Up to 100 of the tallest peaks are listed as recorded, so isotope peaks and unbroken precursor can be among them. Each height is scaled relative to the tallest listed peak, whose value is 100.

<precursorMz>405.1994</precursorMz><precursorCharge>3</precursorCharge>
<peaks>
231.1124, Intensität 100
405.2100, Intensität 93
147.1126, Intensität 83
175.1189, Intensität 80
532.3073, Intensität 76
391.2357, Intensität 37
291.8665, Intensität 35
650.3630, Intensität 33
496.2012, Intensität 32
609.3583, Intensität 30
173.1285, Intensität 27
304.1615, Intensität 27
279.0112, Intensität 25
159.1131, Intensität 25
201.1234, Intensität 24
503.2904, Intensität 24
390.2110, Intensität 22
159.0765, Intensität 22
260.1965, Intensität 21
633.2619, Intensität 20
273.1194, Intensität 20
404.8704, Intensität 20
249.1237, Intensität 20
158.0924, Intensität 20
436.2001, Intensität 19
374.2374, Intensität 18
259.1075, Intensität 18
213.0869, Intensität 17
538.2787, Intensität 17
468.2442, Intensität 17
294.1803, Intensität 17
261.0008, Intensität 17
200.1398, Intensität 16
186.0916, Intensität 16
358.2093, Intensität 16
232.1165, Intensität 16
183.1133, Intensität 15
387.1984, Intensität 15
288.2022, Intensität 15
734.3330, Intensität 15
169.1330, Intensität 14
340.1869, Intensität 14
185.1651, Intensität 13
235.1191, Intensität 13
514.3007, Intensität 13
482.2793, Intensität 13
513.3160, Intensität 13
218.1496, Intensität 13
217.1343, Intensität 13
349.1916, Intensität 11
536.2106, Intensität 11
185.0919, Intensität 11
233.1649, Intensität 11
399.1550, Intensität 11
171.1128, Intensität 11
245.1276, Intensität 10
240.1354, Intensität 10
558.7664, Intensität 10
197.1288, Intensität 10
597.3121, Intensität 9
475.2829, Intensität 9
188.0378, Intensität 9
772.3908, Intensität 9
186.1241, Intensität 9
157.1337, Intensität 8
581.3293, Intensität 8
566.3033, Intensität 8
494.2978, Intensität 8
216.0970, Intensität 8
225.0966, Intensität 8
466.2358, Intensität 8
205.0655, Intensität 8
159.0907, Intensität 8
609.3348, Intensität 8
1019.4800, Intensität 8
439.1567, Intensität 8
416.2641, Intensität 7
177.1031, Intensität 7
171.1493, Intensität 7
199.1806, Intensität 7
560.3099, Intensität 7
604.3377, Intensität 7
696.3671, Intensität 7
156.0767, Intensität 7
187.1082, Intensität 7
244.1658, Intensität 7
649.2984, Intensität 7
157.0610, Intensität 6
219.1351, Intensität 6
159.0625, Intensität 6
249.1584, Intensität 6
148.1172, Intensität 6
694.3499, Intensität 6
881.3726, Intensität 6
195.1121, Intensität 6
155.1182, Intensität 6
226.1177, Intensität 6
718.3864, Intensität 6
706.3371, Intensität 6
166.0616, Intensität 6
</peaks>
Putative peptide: PPDADHLYSAK (confidence 90%)
Precursor error: -0.9 ppm; Share of listed intensity explained: 15%; Cleavages seen: 7 of 10; Protein: Cell division cycle and apoptosis regulator protein 1 (CCAR1, Q8IX12); Location: 438-448; Protein's organism: Homo sapiens; Cleavage: one end was not made by the enzyme; Residues whose order the peaks leave open: D3-D5, Y8-S9
Fragment assignments: 147.1126 is y1, 148.1172 is y1 iso1, 177.1031 is b2-H2O, 195.1121 is b2, 200.1398 is y2-H2O, 201.1234 is y2-NH3, 218.1496 is y2, 468.2442 is y4, 496.2012 is b5, 558.7664 is y10++, 581.3293 is y5, 633.2619 is b6, 718.3864 is y6, 1019.4800 is y9

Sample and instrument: The specimen is from Homo sapiens. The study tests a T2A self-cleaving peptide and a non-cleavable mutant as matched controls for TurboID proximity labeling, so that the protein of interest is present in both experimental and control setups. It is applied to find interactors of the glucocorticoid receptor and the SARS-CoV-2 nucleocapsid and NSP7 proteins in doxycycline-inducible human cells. The peptides come from proteins digested with trypsin. The peptides were measured on Q Exactive HF. Peaks come from MaxQuant's processed lists, in which most multiply charged fragments are given as 1+.